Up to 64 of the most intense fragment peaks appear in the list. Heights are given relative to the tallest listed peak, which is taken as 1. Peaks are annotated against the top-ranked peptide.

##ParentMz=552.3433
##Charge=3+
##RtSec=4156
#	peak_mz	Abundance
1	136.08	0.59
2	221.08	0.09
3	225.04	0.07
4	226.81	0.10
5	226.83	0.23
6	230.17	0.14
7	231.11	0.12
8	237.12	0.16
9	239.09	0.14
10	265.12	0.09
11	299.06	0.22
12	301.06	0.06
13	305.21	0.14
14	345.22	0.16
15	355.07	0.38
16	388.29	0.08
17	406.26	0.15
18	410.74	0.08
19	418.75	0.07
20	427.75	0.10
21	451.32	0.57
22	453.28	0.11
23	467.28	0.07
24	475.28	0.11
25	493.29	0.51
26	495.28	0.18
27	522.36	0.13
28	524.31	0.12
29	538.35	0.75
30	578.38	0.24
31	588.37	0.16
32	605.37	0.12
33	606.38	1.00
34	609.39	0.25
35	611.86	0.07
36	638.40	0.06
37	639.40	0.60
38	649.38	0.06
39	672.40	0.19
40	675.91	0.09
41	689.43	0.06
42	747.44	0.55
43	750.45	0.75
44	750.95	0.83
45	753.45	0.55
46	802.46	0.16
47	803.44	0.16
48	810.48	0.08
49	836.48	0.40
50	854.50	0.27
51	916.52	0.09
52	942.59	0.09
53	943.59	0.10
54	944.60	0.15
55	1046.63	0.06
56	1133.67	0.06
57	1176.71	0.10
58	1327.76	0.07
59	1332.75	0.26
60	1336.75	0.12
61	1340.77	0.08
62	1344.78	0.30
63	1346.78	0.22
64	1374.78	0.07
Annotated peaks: 305.21 -> cleaved tag, 345.22 -> b_3^2+, 410.74 -> b_4^2+, 451.32 -> y_1, 467.28 -> b_5^2+, 475.28 -> y_6-NH3^2+, 522.36 -> y_2, 609.39 -> y_3, 672.40 -> b_3-NH3, 689.43 -> b_3, 802.46 -> b_4-H2O, 803.44 -> b_4-NH3, 916.52 -> b_5-NH3, 1046.63 -> b_6, 1133.67 -> b_7
Rank 1: [TMTpro]-IRDMILSAK[TMTpro], 75%; alternatively [TMTpro]-IRDMIISAK[TMTpro], 25%
The sequence fits with Ile and with Leu.
Measured neutral mass: 1654.008 Da
Probably mixed in: [TMTpro]-TSIFTYTSK[TMTpro], 3+, precursor 552.65. Ions: 493.29 -> b_2, 538.35 -> y_2, 606.38 -> b_3, 639.40 -> y_3, 753.45 -> b_4, 854.50 -> b_5

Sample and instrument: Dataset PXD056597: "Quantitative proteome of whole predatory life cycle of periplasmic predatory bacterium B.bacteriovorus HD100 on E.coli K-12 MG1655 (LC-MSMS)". Organism(s): Bdellovibrio bacteriovorus HD100. The sample: strain: HD100 and K-12 MG1655; material: cell pellet; genotype: wild type; medium: Ca/HEPES buffer. Digest: trypsin. MS/MS acquired on Orbitrap Fusion Lumos.